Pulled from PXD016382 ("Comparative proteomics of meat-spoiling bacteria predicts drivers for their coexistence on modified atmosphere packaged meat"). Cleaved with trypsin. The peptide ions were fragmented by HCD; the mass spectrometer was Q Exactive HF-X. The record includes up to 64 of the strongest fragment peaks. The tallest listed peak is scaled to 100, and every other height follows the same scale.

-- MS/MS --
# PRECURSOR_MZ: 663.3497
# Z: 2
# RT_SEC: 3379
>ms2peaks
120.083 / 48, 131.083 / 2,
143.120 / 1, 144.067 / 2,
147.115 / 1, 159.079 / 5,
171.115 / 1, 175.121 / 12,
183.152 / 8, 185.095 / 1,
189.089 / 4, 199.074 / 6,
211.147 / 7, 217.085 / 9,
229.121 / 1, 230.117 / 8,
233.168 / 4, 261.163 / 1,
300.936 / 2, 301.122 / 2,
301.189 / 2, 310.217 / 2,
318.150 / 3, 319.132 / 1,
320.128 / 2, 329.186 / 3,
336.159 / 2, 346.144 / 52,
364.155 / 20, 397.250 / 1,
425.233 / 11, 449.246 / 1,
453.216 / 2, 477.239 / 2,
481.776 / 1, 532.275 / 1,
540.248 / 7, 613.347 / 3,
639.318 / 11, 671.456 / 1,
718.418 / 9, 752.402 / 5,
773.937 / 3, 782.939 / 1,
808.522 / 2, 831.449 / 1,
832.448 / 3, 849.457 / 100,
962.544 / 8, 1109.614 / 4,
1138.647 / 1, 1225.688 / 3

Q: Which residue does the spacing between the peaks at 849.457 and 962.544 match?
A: Taking the difference yields 113.087, in agreement with leucine or isoleucine (L/I), residue mass 113.084.

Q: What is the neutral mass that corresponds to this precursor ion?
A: Neutral mass = 2 × (m/z − 1.00728) = 1324.685 Da.

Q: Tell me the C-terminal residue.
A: Arginine (R).

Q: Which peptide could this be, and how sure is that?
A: DTFLPIVSYDR (0.99)

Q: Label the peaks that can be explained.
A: 849.457: y_7, 346.144: b_3-H2O, 120.083: Imm-F, 364.155: b_3, 175.121: y_1, 425.233: y_7^2+, 639.318: y_5, 217.085: b_2, 183.152: internal-LP-CO, 962.544: y_8, 540.248: y_4, 211.147: internal-LP, 199.074: b_2-H2O, 752.402: y_6, 1109.614: y_9, 189.089: a_2, 233.168: internal-FL-CO, 336.159: a_3, 310.217: internal-PIV, 477.239: b_4, 453.216: y_3, 481.776: y_8^2+, 449.246: a_4, 831.449: y_7-H2O, 261.163: internal-FL, 397.250: internal-PIVS